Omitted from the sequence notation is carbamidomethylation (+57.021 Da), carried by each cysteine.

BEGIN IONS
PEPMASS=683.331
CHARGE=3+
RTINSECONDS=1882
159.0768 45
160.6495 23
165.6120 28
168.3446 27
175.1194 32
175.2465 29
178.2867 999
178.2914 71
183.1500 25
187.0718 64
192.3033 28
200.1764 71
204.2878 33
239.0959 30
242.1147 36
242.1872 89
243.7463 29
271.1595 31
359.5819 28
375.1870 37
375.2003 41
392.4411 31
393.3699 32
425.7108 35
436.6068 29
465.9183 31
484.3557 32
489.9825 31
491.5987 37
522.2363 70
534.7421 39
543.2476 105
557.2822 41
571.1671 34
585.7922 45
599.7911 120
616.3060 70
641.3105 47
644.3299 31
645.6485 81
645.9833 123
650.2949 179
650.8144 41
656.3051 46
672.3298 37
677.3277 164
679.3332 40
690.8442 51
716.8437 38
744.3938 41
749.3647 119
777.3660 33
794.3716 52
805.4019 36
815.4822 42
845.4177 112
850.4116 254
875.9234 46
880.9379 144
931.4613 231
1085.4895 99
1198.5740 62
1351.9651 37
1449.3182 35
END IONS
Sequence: GETATRPQDEITVQM(ox)AER
How sure: very strong, 99%
Molecular formula: C82H138N26O33S | Calculated mass: 2046.9640 Da | Matched intensity: 44% | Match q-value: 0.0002 | Protein: Exoribonuclease 2 (rnb, Q8X7D6) | Location: 517-534 | Precursor neutral mass: 2046.971 Da | Stretches of unproven order: G1-E2, T5-R6, P7-E10, A16-E17
Peak annotations: {"y1": 175.1194, "y3": 375.2003, "y4": 522.2363, "y5": 650.2949, "y6": 749.3647, "y6++": 375.1870, "y7": 850.4116, "y7++": 425.7108, "y12++": 716.8437, "y14++": 845.4177, "y15++": 880.9379, "y16++": 931.4613, "b2": 187.0718, "b6": 616.3060, "b10": 1085.4895, "b10++": 543.2476, "b11": 1198.5740, "b11++": 599.7911, "b12-H2O++": 641.3105, "b13-H2O++": 690.8442, "a2": 159.0768, "precursor-H2O+++": 677.3277}

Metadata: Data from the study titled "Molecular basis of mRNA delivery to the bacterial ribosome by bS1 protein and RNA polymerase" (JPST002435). The specimen is from Escherichia coli. Recorded for this sample: fraction: peptide SEC fraction 9. Enzyme used for proteolysis: trypsin. Instrument and fragmentation method: Orbitrap Fusion Lumos, HCD.